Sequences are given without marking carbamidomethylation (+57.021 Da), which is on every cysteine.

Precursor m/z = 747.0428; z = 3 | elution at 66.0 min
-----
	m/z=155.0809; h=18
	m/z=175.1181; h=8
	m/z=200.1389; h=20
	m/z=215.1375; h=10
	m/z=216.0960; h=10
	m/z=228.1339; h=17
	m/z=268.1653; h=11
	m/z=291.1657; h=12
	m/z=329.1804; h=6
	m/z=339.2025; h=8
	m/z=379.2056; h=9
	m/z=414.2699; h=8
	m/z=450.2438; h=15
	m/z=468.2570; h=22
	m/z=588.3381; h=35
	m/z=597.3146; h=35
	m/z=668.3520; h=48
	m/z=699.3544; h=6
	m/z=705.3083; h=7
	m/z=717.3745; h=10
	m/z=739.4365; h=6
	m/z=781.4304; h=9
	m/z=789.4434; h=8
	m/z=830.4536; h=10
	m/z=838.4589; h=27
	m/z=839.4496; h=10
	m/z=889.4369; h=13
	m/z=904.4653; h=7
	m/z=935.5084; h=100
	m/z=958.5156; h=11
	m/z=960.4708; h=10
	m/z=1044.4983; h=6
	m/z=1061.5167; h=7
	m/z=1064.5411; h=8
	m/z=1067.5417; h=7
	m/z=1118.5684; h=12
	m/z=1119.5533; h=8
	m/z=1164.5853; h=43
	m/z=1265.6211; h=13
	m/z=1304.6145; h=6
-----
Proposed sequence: IKGQDFAEATNEPGLAFAFGR
Confidence in the match: very strong, 99%
Modifications: none | Theoretical neutral mass: 2238.1069 Da | Error: -0.2 ppm | Explained intensity: 58% | Bonds covered: 12 of 20 | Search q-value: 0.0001 | Protein: saccharopepsin (ASPBRDRAFT_203769, A0A1L9UWL2) | Position in protein: 167-187 | Observed mass: 2238.107 Da | Residues the ladder does not order: I1-E8, F19-G20
Annotated peaks: int PG = 155.0809 | y1 = 175.1181 | int TN = 216.0960 | int PGL = 268.1653 | int PGLA = 339.2025 | y3 = 379.2056 | y4 = 450.2438 | y9++ = 468.2570 | y5 = 597.3146 | y6 = 668.3520 | y7 = 781.4304 | y8 = 838.4589 | b8 = 889.4369 | y9 = 935.5084 | b9 = 960.4708 | b10-NH3 = 1044.4983 | b10 = 1061.5167 | y10 = 1064.5411 | b12 = 1304.6145

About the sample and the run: The sample was obtained from Aspergillus brasiliensis CBS 101740. For digestion, trypsin was used. Recorded on Q Exactive HF.